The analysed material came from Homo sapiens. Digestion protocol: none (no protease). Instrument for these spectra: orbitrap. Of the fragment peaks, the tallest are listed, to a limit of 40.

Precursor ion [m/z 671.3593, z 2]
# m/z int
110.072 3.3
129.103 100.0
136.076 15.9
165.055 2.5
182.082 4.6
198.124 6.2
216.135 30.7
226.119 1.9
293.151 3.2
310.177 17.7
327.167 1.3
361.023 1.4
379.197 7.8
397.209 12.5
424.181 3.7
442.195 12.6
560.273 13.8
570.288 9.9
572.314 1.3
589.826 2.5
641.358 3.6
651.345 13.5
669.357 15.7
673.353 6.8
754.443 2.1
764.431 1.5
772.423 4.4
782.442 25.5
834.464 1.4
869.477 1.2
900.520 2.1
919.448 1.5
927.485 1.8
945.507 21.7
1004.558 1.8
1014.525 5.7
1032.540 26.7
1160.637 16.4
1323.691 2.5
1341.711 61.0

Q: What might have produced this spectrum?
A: (pyro)-QSKDKVIYSKY (prob. 99%)

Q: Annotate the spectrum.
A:
- 182.082: y1
- 310.177: y2
- 397.209: y3
- 560.273: y4
- 673.353: y5
- 772.423: y6
- 900.520: y7
- 327.167: b3
- 442.195: b4
- 570.288: b5
- 669.357: b6
- 782.442: b7
- 945.507: b8
- 1032.540: b9
- 1160.637: b10
- 293.151: y2-NH3
- 379.197: y3-H2O
- 424.181: b4-H2O
- 651.345: b6-H2O
- 764.431: b7-H2O
- 927.485: b8-H2O
- 1014.525: b9-H2O
- 641.358: a6
- 754.443: a7
- 1341.711: precursor
- 198.124: int. SK-H2O
- 216.135: int. SK
- 136.076: imm(Y)